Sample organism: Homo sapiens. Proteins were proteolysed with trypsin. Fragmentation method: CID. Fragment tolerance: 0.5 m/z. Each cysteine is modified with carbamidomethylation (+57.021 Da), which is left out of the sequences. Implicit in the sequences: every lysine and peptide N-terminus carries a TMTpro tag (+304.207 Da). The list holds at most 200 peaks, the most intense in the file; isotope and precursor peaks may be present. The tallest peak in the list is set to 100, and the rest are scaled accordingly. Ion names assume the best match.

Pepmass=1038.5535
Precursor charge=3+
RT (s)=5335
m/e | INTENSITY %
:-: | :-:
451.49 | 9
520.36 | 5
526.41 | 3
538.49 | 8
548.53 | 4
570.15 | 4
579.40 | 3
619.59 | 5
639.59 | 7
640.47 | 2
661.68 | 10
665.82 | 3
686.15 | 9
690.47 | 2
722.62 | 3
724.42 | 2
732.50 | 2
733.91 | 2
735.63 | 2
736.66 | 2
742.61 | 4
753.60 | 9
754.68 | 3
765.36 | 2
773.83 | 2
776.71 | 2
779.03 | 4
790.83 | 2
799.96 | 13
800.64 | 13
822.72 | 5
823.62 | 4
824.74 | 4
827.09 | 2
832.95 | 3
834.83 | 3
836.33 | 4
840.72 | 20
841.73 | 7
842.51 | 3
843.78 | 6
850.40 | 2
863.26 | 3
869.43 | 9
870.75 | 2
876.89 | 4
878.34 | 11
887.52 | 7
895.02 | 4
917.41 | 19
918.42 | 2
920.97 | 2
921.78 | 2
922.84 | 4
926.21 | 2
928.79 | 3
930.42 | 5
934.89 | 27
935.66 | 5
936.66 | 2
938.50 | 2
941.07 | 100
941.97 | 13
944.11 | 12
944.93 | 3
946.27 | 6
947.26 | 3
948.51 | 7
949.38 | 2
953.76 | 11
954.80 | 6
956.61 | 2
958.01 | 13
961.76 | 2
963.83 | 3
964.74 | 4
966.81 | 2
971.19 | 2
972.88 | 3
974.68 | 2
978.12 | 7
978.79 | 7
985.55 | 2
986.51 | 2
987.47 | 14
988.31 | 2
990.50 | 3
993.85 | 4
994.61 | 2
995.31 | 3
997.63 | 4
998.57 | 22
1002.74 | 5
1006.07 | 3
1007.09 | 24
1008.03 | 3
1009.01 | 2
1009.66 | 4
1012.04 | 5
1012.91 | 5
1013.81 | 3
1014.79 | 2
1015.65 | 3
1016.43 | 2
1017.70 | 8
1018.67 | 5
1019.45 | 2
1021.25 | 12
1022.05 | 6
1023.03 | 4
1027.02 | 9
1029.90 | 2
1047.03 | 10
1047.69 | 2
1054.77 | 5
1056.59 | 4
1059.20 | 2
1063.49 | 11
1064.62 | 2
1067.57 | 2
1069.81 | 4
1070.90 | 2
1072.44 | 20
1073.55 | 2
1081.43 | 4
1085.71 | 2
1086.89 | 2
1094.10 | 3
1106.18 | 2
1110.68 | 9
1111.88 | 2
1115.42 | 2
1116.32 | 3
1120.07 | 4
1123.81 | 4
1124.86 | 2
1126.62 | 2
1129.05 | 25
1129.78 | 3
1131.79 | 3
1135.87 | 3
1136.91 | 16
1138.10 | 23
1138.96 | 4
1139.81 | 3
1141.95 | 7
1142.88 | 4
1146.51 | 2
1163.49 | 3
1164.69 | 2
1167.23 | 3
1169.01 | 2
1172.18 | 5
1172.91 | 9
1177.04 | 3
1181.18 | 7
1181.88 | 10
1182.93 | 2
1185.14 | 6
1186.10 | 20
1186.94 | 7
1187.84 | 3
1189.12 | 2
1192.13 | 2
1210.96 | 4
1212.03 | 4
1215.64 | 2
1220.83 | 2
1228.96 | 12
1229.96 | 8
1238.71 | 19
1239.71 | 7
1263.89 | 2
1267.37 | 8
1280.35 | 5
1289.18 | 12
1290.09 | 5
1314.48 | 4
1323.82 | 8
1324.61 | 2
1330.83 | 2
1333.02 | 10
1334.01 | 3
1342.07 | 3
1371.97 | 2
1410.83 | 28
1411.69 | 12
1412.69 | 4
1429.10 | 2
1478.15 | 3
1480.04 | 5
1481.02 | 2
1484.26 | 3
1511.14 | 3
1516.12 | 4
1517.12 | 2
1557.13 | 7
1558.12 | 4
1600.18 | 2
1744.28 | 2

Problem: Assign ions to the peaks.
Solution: b15-H2O++ (934.89), y5 (840.72), b18-H2O++ (1072.44), b16++ (987.47), b12++ (799.96), y9 (1228.96), b14-H2O++ (878.34), y6 (953.76), b10++ (686.15), b5 (869.43), y4 (753.60), y1 (451.49), y9 isotope (1229.96), y2 (538.49), y5 isotope (841.73), y3 (639.59), y6 isotope (954.80), y7 (1054.77), b7 (1069.81), y4 isotope (754.68), b7 isotope (1070.90), b6 (956.61), y3 isotope (640.47)

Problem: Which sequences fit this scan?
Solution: GLQEHSISVDLDSSLSSTLSNTSK
Probability correct: 0.99
Could also be: n/a

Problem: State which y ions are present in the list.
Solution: y1, y2, y3, y4, y5, y6, y7 and y9.